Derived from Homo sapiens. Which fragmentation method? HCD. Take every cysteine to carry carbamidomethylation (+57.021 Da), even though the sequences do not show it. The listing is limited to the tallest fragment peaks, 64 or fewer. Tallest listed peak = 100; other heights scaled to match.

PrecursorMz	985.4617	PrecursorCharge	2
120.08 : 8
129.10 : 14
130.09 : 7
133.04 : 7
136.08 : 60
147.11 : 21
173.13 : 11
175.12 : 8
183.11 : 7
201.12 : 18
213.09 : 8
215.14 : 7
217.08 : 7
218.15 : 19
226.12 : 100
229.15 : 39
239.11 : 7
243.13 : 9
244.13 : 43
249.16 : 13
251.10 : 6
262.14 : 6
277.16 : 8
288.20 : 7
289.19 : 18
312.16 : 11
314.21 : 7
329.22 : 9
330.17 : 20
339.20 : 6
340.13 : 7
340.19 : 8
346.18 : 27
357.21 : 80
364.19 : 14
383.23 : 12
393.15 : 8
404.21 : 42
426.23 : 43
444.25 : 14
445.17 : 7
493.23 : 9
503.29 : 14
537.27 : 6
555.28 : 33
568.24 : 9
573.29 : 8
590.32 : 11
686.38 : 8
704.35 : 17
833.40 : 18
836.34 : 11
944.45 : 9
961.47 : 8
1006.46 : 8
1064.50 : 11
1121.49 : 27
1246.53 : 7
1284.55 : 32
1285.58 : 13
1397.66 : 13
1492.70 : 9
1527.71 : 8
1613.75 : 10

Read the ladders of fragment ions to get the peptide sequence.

Precursor: m/z 985.4617; charge: 2+; neutral mass: 1968.909 Da.

y series, C-terminal residue first, counted from water plus a proton (19.018):
y1 147.11: +128.09 = K
y2 218.15: +71.04 = A
y3 289.19: +71.04 = A
y4 404.21: +115.02 = D
y5 503.29: +99.08 = V
y6 590.32: +87.03 = S
y7 704.35: +114.03 = N
y8 833.40: +129.05 = E
y9 961.47: +128.07 = Q
y10 1121.49: +160.02 = C(+57.02)
y11 1284.55: +163.06 = Y
MH+ minus the last y ion: 685.37 = a gap, not read here

b ladder as read from the N-terminus, with a proton (1.007) as the base:
b2 244.13: +243.12 = tentatively D + K, or R + S, order unknown
b3 357.21: +113.08 = L/I
b4 444.25: +87.04 = S
b5 573.29: +129.04 = E
b6 686.38: +113.09 = L/I

That gives [gap 243.12]LSELYCQENSVDAAK; these steps do not settle the rest. Leu and Ile weigh the same, so both are written L.

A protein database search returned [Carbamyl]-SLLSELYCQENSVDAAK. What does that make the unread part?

243.12 = [Carbamyl]-SL (calculated 243.122)
Whole peptide: calculated 1968.910 Da, measured 1968.909.

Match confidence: 0.99
Peak annotations:
y1 +K: 147.11
y2 +A: 218.15
y3 +A: 289.19
y4 +D: 404.21
y5 +V: 503.29
y6 +S: 590.32
y7 +N: 704.35
y8 +E: 833.40
y9 +Q: 961.47
y10 +C: 1121.49
y11 +Y: 1284.55
y12 +L: 1397.66
b2 +[Carbamyl]-SL: 244.13
b3 +L: 357.21
b4 +S: 444.25
b5 +E: 573.29
b6 +L: 686.38
y1-18: 129.10
y1-17: 130.09
y2-17: 201.12
y9-17: 944.45
b2-18: 226.12
b3-18: 339.20
b4-18: 426.23
b5-18: 555.28
a3: 329.22
EL-28 internal: 215.14
SE internal: 217.08
EL internal: 243.13
LY-28 internal: 249.16
LY internal: 277.16
LSE-18 internal: 312.16
LLS internal: 314.21
LSE internal: 330.17
SELY internal: 493.23
immonium C(cam): 133.04
immonium Y: 136.08